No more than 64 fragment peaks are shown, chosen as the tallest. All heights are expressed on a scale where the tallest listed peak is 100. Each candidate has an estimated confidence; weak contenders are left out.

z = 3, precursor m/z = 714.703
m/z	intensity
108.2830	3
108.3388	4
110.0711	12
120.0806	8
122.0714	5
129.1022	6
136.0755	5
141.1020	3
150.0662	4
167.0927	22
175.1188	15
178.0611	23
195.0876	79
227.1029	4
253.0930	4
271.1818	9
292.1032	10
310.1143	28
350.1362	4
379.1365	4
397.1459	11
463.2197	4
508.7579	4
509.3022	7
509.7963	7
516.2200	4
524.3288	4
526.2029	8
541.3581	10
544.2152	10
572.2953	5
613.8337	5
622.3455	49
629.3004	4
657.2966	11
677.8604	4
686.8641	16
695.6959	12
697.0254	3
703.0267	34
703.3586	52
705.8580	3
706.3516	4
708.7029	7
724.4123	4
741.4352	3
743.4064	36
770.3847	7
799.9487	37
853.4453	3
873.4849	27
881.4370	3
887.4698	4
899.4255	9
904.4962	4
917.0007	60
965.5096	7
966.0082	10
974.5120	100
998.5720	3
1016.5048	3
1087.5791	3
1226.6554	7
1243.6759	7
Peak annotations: 110.0711 is H immonium | 120.0806 is F immonium | 136.0755 is Y immonium | 167.0927 is a2 | 175.1188 is y1 | 195.0876 is b2 | 227.1029 is internal EP | 253.0930 is internal HD | 271.1818 is y4^2 | 292.1032 is b3-H2O | 310.1143 is b3 | 350.1362 is internal DSF | 379.1365 is b4-H2O | 397.1459 is b4 | 463.2197 is internal DSFL | 516.2200 is a5 | 524.3288 is y4-NH3 | 526.2029 is b5-H2O | 541.3581 is y4 | 544.2152 is b5 | 613.8337 is y10-NH3^2 | 622.3455 is y10^2 | 629.3004 is a6 | 657.2966 is b6 | 677.8604 is y11-H2O^2 | 686.8641 is y11^2 | 695.6959 is y17^3 | 708.7029 is parent-H2O^3 | 724.4123 is y6-NH3 | 741.4352 is y6 | 743.4064 is y12^2 | 770.3847 is b7 | 799.9487 is y13^2 | 873.4849 is y14^2 | 887.4698 is y7-NH3 | 899.4255 is b8 | 904.4962 is y7 | 917.0007 is y15^2 | 965.5096 is y16-H2O^2 | 966.0082 is y16-NH3^2 | 974.5120 is y16^2 | 1226.6554 is y10-NH3 | 1243.6759 is y10
Proposed peptides:
- GHDSFLLEPELYAEPIRR - 99%
Monoisotopic mass: 2141.0906 Da
Bond coverage: 12 of 17
Measured neutral mass: 2141.087 Da

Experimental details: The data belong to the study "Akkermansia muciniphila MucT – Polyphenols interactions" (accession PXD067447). The sample derives from Akkermansia muciniphila ATCC BAA-835. Conditions of this sample: strain: MucT (ATCC BAA-835); material: cells; medium: basal medium; treatment: vehicle control; time: 12 h. Proteolytic enzyme: trypsin. Data were collected with HCD fragmentation on Orbitrap Exploris 480.